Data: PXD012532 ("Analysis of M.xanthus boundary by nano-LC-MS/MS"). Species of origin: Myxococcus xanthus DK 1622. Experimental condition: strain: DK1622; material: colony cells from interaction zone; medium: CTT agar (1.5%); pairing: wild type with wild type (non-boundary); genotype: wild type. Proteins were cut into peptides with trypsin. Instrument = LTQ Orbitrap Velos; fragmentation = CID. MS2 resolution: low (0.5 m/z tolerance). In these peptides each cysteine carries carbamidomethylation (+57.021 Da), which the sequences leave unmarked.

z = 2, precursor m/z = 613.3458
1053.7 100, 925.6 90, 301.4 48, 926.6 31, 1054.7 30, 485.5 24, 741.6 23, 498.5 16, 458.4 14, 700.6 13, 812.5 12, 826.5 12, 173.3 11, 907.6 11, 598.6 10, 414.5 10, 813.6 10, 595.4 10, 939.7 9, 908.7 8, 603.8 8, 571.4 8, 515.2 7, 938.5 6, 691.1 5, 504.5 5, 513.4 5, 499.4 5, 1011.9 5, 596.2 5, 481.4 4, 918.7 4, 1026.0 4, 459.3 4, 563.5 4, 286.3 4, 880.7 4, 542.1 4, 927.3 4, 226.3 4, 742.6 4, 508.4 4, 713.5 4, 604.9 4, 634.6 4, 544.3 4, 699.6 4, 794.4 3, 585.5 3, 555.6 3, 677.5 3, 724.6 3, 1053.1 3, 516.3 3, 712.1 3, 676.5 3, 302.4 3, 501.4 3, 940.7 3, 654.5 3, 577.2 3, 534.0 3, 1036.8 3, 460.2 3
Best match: VDGQDLLALKPG
Assignment confidence: 99%
Mods: none | Calculated mass: 1224.6714 Da | Error: +4.6 ppm | Intensity explained: 69% | Protein: Porin (MXAN_5855, Q1D031) | Protein's organism: Myxococcus xanthus | Cleavage: one end was not made by the enzyme | Stretches of unproven order: V1-D2, G3-Q4, P11-G12
Marked peaks:
y2+	173.3
y3+	301.4
y4+	414.5
y5+	485.5
y6+	598.6
y8+	826.5
y10+	1011.9
b5+	515.2
b7+	741.6
b8+	812.5
b9+	925.6
b10+	1053.7
b5-NH3+	498.5
b7-NH3+	724.6
b9-H2O+	907.6
b10-NH3+	1036.8
a7+	713.5
b5-NH3+ iso1	499.4
b5+ iso1	516.3
b7+ iso1	742.6
b9+ iso1	926.6
b10+ iso1	1054.7